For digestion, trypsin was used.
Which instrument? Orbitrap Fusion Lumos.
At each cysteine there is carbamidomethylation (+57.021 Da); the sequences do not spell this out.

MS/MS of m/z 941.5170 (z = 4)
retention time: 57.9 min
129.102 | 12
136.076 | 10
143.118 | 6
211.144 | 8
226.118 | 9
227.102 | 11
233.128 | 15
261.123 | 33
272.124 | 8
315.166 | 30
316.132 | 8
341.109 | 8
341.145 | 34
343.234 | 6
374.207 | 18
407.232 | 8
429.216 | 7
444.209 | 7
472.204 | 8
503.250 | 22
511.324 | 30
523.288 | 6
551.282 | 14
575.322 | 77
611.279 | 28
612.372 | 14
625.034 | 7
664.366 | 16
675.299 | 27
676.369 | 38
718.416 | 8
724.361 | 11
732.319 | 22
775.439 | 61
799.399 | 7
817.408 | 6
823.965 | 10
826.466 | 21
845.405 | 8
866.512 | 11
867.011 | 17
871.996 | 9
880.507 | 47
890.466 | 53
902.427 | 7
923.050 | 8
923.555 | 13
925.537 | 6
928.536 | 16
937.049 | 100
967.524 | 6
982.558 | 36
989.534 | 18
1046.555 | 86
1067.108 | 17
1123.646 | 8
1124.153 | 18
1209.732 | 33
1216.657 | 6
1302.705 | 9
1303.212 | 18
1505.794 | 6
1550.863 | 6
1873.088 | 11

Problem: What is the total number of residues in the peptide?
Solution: 35 residues.

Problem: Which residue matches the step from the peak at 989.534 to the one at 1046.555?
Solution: The residue mass of glycine (G) is 57.021, which matches the gap of 57.021.

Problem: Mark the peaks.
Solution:
- 937.049: b17 2+
- 1046.555: y10
- 575.322: y5
- 775.439: y7
- 890.466: y8
- 880.507: b16 2+
- 676.369: y6
- 982.558: y10-CH4SO
- 341.145: internal PEN
- 1209.732: b11
- 261.123: internal PY
- 511.324: y5-CH4SO
- 675.299: internal PYIEGD
- 503.250: internal PYIE
- 826.466: y8-CH4SO
- 1124.153: b20 2+ isotope
- 989.534: y9
- 1303.212: b24 2+ isotope
- 374.207: internal IPY
- 1067.108: b19 2+
- 928.536: b17-NH3 2+
- 664.366: internal PENPII
- 233.128: internal PY-CO
- 551.282: internal PENPI
- 612.372: y6-CH4SO
- 129.102: y1-H2O
- 1873.088: b17
- 866.512: b8-NH3
- 227.102: internal PE
- 823.965: b15 2+
- 136.076: imm Y
- 871.996: b16-NH3 2+
- 1302.705: b24 2+
- 316.132: internal PAM(+15.99)
- 1123.646: b20 2+
- 211.144: internal PI
- 718.416: b13 2+
- 407.232: y3
- 272.124: internal GVD
- 429.216: internal PAM(+15.99)L
- 625.034: b17 3+
- 343.234: b3
- 925.537: y9-CH4SO
- 1216.657: y12

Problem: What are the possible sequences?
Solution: KITLQNGKLNVPENPIIPYIEGDGIGVDVTPAM(+15.99)LK [almost certain]

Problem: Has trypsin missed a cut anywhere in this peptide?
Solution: 2, located after K1 and K8.

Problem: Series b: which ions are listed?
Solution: b3, b11, b13, b15, b16, b17, b19, b20 and b24.

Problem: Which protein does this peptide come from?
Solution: Isocitrate dehydrogenase [NADP] (icd, P08200), residues 13 to 47.

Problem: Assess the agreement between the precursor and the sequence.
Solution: The mass error is +3.0 ppm, as the calculated m/z is 941.5142.